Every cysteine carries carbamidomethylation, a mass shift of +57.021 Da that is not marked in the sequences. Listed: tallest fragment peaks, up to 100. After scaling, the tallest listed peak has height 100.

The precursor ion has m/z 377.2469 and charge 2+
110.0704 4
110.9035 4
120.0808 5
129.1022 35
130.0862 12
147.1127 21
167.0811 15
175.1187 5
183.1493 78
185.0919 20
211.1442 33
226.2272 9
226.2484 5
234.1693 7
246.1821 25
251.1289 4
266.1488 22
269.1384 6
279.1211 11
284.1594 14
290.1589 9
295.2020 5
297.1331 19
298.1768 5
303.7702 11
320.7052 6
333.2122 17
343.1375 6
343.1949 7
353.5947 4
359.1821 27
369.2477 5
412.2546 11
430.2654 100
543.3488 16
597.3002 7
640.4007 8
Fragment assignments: 147.1127 = y1 +K; 246.1821 = y2 +V; 333.2122 = y3 +S; 430.2654 = y4 +P; 543.3488 = y5 +L; 640.4007 = y6 +P; 320.7052 = y6(2+); 211.1442 = b2 +LP; 129.1022 = y1-H2O; 130.0862 = y1-NH3; 412.2546 = y4-H2O; 183.1493 = a2; 167.0811 = int PS-H2O; 185.0919 = int PS; 266.1488 = int PSV-H2O; 284.1594 = int PSV; 298.1768 = int LPS
Sequence: LPLPSVK (prob. 0.99)
Modified residues: none | Theoretical neutral mass: 752.4796 Da | Error: -0.5 ppm | Backbone bonds with an ion: 6 of 6 | From protein: carnitine O-palmitoyltransferase (whd, Q9V3K9) | Protein positions: 174-180 | Species: Drosophila melanogaster | Order not fixed by the main ion series: none

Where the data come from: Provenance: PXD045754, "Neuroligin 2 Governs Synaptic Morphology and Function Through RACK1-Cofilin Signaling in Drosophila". In terms of species, the sample is from Drosophila melanogaster. Experimental condition: extract: affinity pull-down. Protease used: trypsin. Peptides were fragmented with HCD and the spectra were recorded on Q Exactive.